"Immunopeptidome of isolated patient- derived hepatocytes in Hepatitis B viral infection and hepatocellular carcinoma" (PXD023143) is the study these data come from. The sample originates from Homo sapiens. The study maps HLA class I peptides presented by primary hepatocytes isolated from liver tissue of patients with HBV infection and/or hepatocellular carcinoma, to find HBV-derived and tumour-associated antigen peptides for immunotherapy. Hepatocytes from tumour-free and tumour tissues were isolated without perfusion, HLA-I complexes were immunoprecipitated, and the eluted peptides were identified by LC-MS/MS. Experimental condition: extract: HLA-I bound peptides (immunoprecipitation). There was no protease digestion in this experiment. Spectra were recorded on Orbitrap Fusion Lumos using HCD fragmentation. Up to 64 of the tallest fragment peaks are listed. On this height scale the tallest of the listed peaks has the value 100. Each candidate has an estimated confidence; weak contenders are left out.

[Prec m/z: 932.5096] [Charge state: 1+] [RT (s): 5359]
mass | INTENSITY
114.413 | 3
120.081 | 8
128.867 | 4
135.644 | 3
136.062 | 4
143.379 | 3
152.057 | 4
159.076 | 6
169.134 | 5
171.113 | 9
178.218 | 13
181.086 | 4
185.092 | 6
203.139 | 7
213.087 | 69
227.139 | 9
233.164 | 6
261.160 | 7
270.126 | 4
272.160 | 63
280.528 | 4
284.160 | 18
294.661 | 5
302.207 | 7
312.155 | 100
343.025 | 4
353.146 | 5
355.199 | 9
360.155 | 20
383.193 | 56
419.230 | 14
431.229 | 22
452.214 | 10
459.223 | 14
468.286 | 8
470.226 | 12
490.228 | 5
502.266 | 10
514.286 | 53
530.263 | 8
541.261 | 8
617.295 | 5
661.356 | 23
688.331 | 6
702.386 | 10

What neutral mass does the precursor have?
931.502 Da, calculated as (m/z − 1.00728) × 1.

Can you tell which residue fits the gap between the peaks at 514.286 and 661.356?
Delta = 147.070; match: phenylalanine (F) (residue mass 147.068).

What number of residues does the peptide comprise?
Residues: 9.

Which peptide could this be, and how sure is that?
SAIFPDVAL
Probability: 99%

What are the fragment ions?
203.139 = y(2), 302.207 = y(3), 514.286 = y(5), 661.356 = y(6), 159.076 = b(2), 272.160 = b(3), 419.230 = b(4), 312.155 = PDV internal, 360.155 = FPD internal, 383.193 = PDVA internal, 459.223 = FPDV internal, 120.081 = immonium F